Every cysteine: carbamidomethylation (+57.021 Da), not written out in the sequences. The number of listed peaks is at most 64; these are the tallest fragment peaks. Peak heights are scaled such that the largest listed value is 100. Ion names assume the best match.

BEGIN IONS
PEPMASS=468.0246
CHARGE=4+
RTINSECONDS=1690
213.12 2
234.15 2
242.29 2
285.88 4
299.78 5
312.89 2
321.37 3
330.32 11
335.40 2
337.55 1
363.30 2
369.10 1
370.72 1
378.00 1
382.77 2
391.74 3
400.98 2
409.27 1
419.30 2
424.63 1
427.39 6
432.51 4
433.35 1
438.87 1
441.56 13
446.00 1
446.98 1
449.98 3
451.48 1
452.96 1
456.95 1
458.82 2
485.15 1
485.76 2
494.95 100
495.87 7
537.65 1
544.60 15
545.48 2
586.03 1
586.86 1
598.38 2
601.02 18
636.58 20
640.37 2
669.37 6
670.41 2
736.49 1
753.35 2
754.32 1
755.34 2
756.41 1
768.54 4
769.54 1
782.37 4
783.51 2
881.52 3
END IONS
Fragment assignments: {"y(9)^2": 494.95, "y(9)^3": 330.32, "y(10)^2 +V": 544.60, "y(11)^2 +L": 601.02, "y(12)^2 +A": 636.58, "b(5)^2": 299.78, "b(6) +A": 669.37, "b(6)^2": 335.40, "b(7) +L": 782.37, "b(7)^2": 391.74, "b(8) +V": 881.52, "b(8)^2": 441.56, "b(6) isotope": 670.41, "b(7) isotope": 783.51}
Best candidate: IKNELALVPAESLKESK
Match confidence: almost certain
Precursor error: +4.0 ppm
Protein match: Flagellar attachment zone protein 1 conserved domain-containing protein (Tb09.160.1160, Q38FS0)
Measured neutral mass: 1868.069 Da

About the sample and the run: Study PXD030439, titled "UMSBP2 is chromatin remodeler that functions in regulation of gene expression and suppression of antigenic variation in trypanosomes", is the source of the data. Organism(s): Trypanosoma brucei. Sample conditions: material: cell lysate; treatment: affinity pull-down with TbUMSBP2 bait; extract: high-salt eluate, SDS-PAGE gel band, tryptic digest. Protein cleavage by trypsin. Peptides were fragmented with CID and the spectra were recorded on LTQ Orbitrap. The fragment scans are low resolution (about ±0.5 m/z).